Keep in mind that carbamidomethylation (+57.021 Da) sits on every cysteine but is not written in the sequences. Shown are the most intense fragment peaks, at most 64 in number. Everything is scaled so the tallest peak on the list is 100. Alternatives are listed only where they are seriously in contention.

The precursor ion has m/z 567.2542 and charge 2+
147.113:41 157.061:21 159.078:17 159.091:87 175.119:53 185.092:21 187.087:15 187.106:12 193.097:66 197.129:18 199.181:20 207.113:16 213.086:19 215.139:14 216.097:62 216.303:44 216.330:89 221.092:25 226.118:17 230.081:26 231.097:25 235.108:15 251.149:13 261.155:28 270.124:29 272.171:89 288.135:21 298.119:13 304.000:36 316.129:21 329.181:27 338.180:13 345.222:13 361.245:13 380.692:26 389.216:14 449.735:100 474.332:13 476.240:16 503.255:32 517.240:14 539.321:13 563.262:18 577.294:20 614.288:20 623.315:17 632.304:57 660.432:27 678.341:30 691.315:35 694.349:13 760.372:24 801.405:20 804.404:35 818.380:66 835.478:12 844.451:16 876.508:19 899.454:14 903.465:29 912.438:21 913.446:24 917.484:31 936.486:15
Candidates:
* EWWENAGNK, firm, 99%
Modifications: none; Formula: C51H68N14O16; Calculated mass: 1132.4938 Da; Precursor error: +0.1 ppm; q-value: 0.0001; Protein: ARFGEF family member 3 (ARFGEF3, E1BPS4); Location: 2003-2011; Neutral mass: 1132.494 Da
Annotation: y1 (147.11), imm(W) (159.09), y2 (261.16), a2 (288.14), b2-H2O (298.12), b2 (316.13), y4 (389.22), y5 (503.26), y6-H2O (614.29), y6 (632.30), y7 (818.38)

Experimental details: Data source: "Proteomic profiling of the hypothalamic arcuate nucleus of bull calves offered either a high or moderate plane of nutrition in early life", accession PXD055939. Sample organism: Bos taurus. Sample details: material: hypothalamic arcuate nucleus. Protease for the digest: trypsin. Instrument: Q Exactive HF, HCD.